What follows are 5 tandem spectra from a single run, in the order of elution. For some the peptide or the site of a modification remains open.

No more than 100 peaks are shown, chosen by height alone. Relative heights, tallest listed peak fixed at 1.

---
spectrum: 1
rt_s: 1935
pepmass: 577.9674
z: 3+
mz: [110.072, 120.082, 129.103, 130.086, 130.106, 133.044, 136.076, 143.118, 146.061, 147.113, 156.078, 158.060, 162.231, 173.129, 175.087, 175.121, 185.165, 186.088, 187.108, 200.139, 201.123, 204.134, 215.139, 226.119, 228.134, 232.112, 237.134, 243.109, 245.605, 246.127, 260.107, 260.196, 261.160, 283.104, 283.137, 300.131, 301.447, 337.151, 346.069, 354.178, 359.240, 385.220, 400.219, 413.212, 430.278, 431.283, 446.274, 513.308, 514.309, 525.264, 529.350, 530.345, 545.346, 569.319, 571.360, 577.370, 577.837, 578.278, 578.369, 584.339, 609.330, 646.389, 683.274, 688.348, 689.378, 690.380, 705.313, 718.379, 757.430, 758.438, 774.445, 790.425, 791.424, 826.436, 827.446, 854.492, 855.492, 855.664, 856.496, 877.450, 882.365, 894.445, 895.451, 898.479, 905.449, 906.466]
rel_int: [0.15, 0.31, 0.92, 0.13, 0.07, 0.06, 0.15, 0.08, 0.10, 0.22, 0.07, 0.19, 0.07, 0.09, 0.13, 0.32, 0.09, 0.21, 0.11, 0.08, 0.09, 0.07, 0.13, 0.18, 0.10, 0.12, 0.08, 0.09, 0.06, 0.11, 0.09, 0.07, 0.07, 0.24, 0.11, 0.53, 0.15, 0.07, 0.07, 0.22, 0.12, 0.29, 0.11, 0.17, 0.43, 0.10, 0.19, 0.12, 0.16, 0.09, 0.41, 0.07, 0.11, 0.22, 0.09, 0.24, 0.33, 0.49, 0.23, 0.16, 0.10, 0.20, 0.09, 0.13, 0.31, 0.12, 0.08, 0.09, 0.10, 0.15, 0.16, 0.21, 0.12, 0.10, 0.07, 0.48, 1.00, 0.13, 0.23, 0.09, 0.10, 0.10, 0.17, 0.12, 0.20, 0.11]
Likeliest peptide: KGDVLANQDTC[+57.0215]VAALR picked at isotope +1, very high
Chemical formula: C71H123N23O25S; Backbone bonds with an ion: 10 of 15; Protein match: Proline-, glutamic acid- and leucine-rich protein 1 (pelp1, A0AA52KV99); Neutral mass: 1730.880 Da (M+1 peak)
Peak annotations: 175.121 [y1]; 359.240 [y3]; 430.278 [y4]; 529.350 [y5]; 689.378 [y6]; 790.425 [y7]; 905.449 [y8]; 400.219 [b4]; 513.308 [b5]; 584.339 [b6]; 826.436 [b8]; 283.137 [b3-H2O]; 133.044 [immonium C(cam)]; 431.283 [y4 isotope]; 514.309 [b5 isotope]; 690.380 [y6 isotope]; 791.424 [y7 isotope]; 827.446 [b8 isotope]

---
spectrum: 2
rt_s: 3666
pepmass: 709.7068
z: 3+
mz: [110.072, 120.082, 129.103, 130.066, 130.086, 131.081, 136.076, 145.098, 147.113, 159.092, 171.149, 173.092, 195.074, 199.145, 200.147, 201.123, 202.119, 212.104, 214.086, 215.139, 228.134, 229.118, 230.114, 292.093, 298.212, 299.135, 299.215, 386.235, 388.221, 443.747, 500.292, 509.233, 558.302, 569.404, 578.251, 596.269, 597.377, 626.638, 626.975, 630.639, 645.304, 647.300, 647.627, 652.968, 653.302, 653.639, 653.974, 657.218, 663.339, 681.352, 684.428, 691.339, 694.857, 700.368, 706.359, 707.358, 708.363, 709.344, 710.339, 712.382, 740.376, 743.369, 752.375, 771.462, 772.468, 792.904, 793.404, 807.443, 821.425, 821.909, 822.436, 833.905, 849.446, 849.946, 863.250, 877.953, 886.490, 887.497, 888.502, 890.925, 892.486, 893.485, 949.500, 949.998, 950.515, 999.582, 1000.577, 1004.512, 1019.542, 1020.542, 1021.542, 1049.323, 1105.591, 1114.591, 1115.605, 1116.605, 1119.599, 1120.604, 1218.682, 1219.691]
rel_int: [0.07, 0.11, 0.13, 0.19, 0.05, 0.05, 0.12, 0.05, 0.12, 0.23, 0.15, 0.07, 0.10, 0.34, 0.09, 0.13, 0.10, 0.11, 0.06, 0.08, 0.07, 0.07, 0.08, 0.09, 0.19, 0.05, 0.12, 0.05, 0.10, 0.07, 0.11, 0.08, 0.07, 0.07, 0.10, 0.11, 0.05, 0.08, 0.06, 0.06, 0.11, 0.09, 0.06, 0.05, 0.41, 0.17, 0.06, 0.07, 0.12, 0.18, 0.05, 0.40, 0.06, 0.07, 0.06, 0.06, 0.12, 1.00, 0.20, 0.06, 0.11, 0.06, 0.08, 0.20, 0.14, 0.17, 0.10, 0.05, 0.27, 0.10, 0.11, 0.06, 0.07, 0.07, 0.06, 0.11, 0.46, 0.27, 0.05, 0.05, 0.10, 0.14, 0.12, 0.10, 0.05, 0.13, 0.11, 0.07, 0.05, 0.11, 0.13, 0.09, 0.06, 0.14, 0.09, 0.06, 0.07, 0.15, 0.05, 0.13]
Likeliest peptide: TASLIGVEGGHSID[+57.0215]SSLGTLR, very low or TASLIGVEGGH[+57.0215]SIDSSLGTLR, very low
Same sequence; the site is what is uncertain.
Neutral mass: 2126.099 Da
Peak annotations (best match): 1105.591 [y10]; 743.369 [y14++]; 792.904 [y15++]; 821.425 [y16++]; 877.953 [y17++]; 173.092 [b2]; 1004.512 [b11-H2O]; 145.098 [a2]; 110.072 [immonium H]; 793.404 [y15++ isotope]

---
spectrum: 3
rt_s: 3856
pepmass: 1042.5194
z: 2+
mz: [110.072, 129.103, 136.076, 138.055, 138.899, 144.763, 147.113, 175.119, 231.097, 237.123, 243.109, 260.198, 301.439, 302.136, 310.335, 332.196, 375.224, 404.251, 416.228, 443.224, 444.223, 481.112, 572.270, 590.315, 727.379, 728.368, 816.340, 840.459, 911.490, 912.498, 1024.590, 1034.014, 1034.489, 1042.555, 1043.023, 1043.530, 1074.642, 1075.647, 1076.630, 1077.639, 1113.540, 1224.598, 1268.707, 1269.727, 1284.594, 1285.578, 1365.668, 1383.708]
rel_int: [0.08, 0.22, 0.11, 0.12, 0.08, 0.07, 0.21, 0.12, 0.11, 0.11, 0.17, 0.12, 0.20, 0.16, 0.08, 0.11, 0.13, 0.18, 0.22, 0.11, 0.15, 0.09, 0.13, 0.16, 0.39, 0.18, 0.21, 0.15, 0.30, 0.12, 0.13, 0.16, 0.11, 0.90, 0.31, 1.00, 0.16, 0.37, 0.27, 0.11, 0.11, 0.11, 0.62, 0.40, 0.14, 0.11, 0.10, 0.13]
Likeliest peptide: ISNQEEDPFIAIHADSK[+57.0215]L, low or ISNQEEDPFIAIHAD[+57.0215]SKL, very low
Same sequence; the site is what is uncertain.
Neutral mass: 2083.024 Da
Peak annotations (best match): 404.251 [y3]; 590.315 [y5]; 727.379 [y6]; 840.459 [y7]; 911.490 [y8]; 1024.590 [y9]; 1268.707 [y11]; 1383.708 [y12]; 443.224 [b4]; 572.270 [b5]; 816.340 [b7]; 1034.014 [prec-NH3++]; 332.196 [internal-FIA]; 110.072 [immonium H]; 912.498 [y8 isotope]

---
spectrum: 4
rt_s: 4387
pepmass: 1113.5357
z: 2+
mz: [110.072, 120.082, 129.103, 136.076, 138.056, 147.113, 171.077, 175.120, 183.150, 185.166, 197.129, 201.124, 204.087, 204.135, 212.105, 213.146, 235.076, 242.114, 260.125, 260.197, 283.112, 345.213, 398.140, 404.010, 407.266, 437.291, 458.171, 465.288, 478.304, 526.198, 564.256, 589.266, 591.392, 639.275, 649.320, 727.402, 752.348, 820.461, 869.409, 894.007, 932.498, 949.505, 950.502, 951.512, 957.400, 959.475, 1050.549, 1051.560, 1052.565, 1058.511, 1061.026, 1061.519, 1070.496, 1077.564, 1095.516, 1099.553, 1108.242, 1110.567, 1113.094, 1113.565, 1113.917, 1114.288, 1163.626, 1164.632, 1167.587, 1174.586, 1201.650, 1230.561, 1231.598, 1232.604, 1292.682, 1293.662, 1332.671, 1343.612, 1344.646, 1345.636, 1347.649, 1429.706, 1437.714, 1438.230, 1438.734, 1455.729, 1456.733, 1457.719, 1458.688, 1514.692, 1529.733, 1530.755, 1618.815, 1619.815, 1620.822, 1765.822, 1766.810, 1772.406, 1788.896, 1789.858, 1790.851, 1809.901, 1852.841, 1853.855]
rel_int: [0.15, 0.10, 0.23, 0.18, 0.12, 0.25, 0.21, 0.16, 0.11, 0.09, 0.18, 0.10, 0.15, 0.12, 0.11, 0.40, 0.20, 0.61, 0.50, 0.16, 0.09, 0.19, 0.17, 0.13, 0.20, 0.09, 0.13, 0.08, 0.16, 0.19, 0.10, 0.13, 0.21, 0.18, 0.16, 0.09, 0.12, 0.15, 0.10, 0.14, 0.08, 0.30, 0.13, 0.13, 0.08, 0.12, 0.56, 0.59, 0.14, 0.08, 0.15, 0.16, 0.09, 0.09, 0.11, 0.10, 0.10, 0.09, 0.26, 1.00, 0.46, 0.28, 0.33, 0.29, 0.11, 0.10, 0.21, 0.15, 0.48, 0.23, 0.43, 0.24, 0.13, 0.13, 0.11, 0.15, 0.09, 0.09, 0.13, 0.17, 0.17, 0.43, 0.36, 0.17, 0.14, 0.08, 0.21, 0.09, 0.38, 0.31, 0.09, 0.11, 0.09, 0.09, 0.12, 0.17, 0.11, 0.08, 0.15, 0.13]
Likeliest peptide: STAISM[+15.9949]YYELTENDLAFIK picked at isotope +1, very high
Chemical formula: C100H153N21O34S; Backbone bonds with an ion: 15 of 18; Protein match: Elongation factor 2b (eef2b, Q6P3J5); Neutral mass: 2225.057 Da (M+1 peak)
Peak annotations: 147.113 [y1]; 260.197 [y2]; 407.266 [y3]; 478.304 [y4]; 591.392 [y5]; 820.461 [y7]; 949.505 [y8]; 1050.549 [y9]; 1163.626 [y10]; 1292.682 [y11]; 1455.729 [y12]; 1618.815 [y13]; 1765.822 [y14]; 1852.841 [y15]; 260.125 [b3]; 129.103 [y1-H2O]; 1437.714 [y12-H2O]; 1061.026 [y18-NH3++]; 171.077 [b2-H2O]; 242.114 [b3-H2O]; 589.266 [b6-H2O]; 869.409 [b8-CH4SO]; 398.140 [internal-SM[+15.9949]Y]; 120.082 [immonium F]; 136.076 [immonium Y]; 950.502 [y8 isotope]; 951.512 [y8 2nd isotope]; 1051.560 [y9 isotope]; 1052.565 [y9 2nd isotope]; 1061.519 [y18-NH3++ isotope]; 1164.632 [y10 isotope]; 1456.733 [y12 isotope]; 1619.815 [y13 isotope]; 1620.822 [y13 2nd isotope]; 1853.855 [y15 isotope]

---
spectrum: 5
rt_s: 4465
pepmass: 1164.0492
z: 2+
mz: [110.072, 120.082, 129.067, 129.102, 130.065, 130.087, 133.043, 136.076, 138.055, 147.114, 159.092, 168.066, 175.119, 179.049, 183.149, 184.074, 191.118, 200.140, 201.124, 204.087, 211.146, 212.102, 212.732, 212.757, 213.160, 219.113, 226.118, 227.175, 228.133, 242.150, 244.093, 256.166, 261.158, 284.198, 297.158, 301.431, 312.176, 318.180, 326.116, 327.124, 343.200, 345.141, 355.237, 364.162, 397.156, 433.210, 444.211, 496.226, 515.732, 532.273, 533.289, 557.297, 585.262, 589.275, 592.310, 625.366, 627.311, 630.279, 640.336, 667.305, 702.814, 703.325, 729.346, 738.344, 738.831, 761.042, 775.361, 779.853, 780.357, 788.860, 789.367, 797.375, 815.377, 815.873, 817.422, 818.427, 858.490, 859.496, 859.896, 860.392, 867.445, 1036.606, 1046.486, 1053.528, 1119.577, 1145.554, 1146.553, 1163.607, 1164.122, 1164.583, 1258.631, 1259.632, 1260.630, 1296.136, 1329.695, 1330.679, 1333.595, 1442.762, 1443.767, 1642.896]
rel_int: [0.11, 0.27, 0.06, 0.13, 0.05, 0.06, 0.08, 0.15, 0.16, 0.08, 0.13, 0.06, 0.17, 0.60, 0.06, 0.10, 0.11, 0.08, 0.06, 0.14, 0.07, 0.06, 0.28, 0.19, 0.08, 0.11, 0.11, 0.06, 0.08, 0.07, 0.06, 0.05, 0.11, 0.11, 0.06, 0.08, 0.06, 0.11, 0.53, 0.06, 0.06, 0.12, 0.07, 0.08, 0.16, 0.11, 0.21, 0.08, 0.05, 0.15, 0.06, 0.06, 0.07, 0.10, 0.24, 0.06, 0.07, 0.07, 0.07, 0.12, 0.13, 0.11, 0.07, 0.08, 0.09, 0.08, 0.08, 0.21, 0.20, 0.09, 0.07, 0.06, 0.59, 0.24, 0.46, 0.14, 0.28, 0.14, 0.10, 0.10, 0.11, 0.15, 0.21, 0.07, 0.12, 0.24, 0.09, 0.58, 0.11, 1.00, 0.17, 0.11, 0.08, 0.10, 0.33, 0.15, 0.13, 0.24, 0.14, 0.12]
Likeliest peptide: AFVDVNEEGTEAAAATAAIVAFC[+57.0215], high
Chemical formula: C101H155N25O36S; Backbone bonds with an ion: 10 of 22; Protein match: Leukocyte elastase inhibitor isoform X1 (serpinb1, A0AC58I2K6); Neutral mass: 2326.084 Da; Specificity: one end was not made by the enzyme
Peak annotations: 179.049 [y1]; 326.116 [y2]; 397.156 [y3]; 496.226 [y4]; 219.113 [b2]; 318.180 [b3]; 433.210 [b4]; 532.273 [b5]; 775.361 [b7]; 1333.595 [b13]; 191.118 [a2]; 256.166 [internal-AAI]; 284.198 [internal-AIV]; 355.237 [internal-AAIV]; 120.082 [immonium F]; 133.043 [immonium C(cam)]

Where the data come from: Species of origin: Danio rerio. The digesting enzyme was trypsin. Acquisition details: instrument Q Exactive HF, fragmentation HCD.